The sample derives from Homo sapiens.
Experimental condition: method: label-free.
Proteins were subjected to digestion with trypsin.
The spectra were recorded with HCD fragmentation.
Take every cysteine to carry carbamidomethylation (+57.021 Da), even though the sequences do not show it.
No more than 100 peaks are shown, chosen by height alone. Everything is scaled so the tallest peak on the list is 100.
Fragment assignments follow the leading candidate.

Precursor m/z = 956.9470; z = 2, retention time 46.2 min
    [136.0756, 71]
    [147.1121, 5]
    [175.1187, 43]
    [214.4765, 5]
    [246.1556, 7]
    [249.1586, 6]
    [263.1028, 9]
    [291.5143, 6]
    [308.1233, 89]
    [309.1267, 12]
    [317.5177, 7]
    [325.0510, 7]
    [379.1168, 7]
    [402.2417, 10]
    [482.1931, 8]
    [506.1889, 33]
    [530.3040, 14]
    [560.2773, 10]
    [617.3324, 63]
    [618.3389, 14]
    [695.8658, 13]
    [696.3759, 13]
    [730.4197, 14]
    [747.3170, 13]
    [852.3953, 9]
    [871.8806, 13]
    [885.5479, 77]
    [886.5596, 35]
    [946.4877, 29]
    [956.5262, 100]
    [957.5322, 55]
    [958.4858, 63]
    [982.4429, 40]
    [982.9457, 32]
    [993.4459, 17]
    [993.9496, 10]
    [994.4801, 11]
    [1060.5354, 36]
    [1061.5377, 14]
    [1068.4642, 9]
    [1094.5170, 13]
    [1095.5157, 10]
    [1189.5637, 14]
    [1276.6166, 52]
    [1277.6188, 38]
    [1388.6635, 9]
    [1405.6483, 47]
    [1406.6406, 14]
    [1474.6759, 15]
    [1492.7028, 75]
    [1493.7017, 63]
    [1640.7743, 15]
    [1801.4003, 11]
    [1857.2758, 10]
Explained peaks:
y1 +R: 175.1187
y3 +QV: 402.2417
y4 +Q: 530.3040
y5 +S: 617.3324
y6 +I: 730.4197
y8 +SE: 946.4877
y9 +N: 1060.5354
y10 +E: 1189.5637
y11 +S: 1276.6166
y12 +E: 1405.6483
y13 +S: 1492.7028
b3 +SGY: 308.1233
y13-H2O: 1474.6759
imm. Y: 136.0756
b3+i: 309.1267
y5+i: 618.3389
y9+i: 1061.5377
y11+i: 1277.6188
y12+i: 1406.6406
y13+i: 1493.7017
Candidates, best first:
#1 SGYISESENSEISQQVR | 99%
Formula: C78H125N23O33; Monoisotopic mass: 1911.8810 Da; Error: -0.8 ppm; Bond coverage: 12 of 16